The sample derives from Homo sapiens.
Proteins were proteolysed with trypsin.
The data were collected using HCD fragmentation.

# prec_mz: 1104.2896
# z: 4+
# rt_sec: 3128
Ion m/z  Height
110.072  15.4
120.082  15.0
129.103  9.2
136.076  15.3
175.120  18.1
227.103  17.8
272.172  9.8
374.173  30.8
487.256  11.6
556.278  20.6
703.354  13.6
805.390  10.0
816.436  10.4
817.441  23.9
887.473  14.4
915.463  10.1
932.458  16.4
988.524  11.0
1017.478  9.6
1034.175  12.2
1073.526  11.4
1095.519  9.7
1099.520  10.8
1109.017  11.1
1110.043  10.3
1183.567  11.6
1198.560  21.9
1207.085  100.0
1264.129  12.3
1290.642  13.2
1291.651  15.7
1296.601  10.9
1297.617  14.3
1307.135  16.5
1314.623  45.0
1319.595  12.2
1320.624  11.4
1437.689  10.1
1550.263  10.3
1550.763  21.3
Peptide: DLDQDGDKQLSVPEFISLPVGTVENQQGQDIDDNWVKDR with an M+1 precursor 60%
Observed mass: 4413.129 Da (M+1 peak)
Peak identities: 1207.085 (y21²⁺), 1314.623 (b12), 374.173 (int PEF), 817.441 (y6), 1198.560 (y21-NH3²⁺), 1550.763 (y27²⁺ 13C), 175.120 (y1), 227.103 (int PE), 1307.135 (y23²⁺), 932.458 (y7), 120.082 (F immonium), 487.256 (int PEFI), 1109.017 (y19²⁺), 1296.601 (b12-H2O), 1550.263 (y27²⁺)